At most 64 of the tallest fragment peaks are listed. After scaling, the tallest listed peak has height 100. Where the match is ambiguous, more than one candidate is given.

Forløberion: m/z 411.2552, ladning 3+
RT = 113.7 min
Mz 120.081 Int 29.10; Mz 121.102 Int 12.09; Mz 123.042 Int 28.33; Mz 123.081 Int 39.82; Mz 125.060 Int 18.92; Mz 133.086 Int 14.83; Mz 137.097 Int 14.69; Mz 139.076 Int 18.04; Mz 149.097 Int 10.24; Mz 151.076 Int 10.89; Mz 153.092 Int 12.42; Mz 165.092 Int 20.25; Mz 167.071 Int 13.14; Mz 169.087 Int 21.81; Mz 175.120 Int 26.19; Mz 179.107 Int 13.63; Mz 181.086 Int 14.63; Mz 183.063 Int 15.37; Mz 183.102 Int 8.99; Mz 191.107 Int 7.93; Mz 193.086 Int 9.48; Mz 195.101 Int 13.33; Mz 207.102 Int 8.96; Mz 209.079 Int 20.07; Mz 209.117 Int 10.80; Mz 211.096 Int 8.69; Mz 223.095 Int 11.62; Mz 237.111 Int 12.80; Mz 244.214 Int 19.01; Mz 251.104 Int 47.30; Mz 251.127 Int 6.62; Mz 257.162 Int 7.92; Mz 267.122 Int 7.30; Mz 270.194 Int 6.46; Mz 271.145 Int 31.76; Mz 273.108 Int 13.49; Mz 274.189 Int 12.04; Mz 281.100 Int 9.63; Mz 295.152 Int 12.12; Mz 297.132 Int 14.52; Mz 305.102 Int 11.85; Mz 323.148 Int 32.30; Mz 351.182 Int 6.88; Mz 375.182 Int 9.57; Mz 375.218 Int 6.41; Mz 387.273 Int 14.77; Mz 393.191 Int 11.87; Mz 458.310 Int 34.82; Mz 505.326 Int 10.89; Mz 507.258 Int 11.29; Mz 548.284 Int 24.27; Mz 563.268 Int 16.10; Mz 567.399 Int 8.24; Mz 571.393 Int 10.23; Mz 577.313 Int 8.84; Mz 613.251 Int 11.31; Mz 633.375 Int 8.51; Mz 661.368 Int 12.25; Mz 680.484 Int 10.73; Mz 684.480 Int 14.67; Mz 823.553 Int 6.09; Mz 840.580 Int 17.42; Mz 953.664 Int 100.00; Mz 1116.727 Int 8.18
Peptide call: DYIRLLAIVR
Assignment confidence: 0.99
Mods: none; Precursor mass error: -0.9 ppm; Cleavages seen: 9 of 9; Protein match: Sorting nexin-1 (SNX1, Q13596); Position in protein: 398-407; Protein's organism: Homo sapiens; Observed mass: 1230.744 Da
Labelled peaks: 953.664: y8; 251.104: a2; 458.310: y4; 175.120: y1; 548.284: b4; 840.580: y7; 387.273: y3; 684.480: y6; 661.368: b5; 274.189: y2; 571.393: y5; 633.375: a5; 1116.727: y9; 257.162: y2-NH3; 823.553: y7-NH3

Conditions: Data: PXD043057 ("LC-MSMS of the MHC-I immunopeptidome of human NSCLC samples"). The biological material was derived from Homo sapiens. No protease step here; the peptides were measured undigested. Recorded on orbitrap.